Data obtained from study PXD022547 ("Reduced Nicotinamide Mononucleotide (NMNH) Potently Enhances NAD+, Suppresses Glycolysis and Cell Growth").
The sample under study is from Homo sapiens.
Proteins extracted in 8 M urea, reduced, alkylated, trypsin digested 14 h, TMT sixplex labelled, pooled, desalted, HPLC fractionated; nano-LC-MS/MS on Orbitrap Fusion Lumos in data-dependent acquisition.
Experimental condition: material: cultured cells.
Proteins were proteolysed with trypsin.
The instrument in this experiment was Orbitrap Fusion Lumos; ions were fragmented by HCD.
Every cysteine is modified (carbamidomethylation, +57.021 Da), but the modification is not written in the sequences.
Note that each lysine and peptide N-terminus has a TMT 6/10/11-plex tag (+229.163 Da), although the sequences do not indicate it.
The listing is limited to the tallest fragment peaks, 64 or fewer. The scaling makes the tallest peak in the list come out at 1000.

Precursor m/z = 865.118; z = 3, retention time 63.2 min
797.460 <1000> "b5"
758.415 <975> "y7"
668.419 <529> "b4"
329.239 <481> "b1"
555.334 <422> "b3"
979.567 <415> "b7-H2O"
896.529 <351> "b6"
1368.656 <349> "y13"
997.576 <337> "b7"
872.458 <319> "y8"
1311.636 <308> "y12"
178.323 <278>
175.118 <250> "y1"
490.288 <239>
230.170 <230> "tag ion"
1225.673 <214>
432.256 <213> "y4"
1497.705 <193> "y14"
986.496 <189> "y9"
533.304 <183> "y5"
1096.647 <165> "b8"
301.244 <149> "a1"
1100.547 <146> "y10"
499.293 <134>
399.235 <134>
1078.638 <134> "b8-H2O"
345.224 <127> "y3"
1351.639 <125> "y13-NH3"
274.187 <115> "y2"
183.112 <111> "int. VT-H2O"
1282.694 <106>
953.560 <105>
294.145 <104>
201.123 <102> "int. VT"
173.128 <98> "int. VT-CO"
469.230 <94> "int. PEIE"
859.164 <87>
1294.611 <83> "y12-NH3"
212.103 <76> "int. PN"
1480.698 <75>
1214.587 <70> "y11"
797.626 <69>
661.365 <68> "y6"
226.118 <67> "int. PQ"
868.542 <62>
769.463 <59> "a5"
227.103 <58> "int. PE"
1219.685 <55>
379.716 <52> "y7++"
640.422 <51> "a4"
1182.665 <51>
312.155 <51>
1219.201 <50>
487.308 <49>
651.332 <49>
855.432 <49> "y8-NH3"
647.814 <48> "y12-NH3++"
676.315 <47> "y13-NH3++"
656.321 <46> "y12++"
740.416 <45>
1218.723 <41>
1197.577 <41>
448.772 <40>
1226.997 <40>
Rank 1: VPEIEVTVEGPNNNNPQTSAVR
Reliability: firm
Other candidates: none
Modifications: only the fixed ones
Elemental formula: C107[13C]4H182N31[15N]O39
Calculated monoisotopic mass: 2592.3346 Da
Explained intensity: 81%
Cleavages seen: 20 of 21
Source protein: General transcription factor II-I (GTF2I, P78347)
Residues: 681-702
Protein's organism: Homo sapiens